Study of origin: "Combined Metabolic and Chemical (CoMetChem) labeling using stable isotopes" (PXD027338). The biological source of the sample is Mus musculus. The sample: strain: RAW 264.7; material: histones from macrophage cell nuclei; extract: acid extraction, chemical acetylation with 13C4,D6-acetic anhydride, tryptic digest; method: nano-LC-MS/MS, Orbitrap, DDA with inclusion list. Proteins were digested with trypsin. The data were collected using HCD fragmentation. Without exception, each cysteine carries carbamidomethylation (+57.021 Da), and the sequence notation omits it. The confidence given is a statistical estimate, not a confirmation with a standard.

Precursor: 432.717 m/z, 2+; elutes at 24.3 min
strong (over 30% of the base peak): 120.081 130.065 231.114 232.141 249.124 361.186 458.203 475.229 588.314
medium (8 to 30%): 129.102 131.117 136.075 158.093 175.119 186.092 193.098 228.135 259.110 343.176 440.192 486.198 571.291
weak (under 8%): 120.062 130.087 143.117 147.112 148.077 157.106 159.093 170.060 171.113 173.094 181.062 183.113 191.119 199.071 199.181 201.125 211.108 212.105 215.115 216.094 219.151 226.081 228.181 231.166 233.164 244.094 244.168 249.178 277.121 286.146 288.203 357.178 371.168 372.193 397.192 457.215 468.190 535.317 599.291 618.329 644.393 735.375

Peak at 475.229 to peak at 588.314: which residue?
Observed difference: 113.085. Matching residue: leucine or isoleucine (L/I). Residue mass: 113.084.

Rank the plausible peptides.
EFLNEGR [99%]

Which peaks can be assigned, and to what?
120.081 is Imm-F, 158.093 is y1-NH3, 175.119 is y1, 215.115 is y2-NH3, 226.081 is NE-H2O internal, 228.135 is LN internal, 232.141 is y2, 244.094 is NE internal, 249.124 is a2, 259.110 is b2-H2O, 277.121 is b2, 286.146 is y5-NH3²⁺, 343.176 is y3-H2O, 357.178 is LNE internal, 361.186 is y3, 372.193 is b3-H2O, 457.215 is y4-H2O, 458.203 is y4-NH3, 475.229 is y4, 571.291 is y5-NH3, 588.314 is y5, 735.375 is y6

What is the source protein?
Sp110 nuclear body protein (LOC102638047, A0AAG1FCE8), residues 400 to 406 (other genes whose proteins hold it: 1).

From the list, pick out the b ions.
b2.

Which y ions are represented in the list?
y1, y2, y3, y4, y5 and y6.

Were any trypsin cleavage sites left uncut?
Missed sites: 0.